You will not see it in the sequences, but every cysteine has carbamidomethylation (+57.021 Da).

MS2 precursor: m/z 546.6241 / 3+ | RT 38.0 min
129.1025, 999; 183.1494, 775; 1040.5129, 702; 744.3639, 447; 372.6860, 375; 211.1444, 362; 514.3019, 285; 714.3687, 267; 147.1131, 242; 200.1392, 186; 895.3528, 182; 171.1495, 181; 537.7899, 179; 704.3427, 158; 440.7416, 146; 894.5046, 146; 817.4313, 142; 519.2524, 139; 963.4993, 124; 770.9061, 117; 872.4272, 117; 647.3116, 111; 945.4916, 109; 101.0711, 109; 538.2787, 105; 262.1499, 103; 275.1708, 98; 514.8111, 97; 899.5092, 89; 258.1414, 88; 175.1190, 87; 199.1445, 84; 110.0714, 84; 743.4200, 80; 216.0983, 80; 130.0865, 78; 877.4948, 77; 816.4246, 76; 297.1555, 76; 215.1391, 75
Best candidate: PLTSAKPAGAPQQESR (prob. 99%)
Chemical formula: C69H116N22O24
Calculated mass: 1636.8533 Da
Mass error: -1.7 ppm
Cleavages seen: 9 of 15
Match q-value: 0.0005
Measured neutral mass: 1636.850 Da
Order taken from the database: T3-K6, P7-A8, G9-A10, Q13-E14
Labelled peaks: y1 at 175.1190, y2 at 262.1499, y4 at 519.2524, y5 at 647.3116, y6 at 744.3639, y6²⁺ at 372.6860, y8 at 872.4272, y10 at 1040.5129, y14²⁺ at 714.3687, y15²⁺ at 770.9061, b2 at 211.1444, b10 at 894.5046, a2 at 183.1494, internal-AK at 200.1392, internal-LT at 215.1391, internal-APQ at 297.1555, immonium Q at 101.0711

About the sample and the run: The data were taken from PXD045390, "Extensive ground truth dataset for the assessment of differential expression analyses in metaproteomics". The digestion used trypsin. These are HCD spectra acquired on Orbitrap Exploris 480.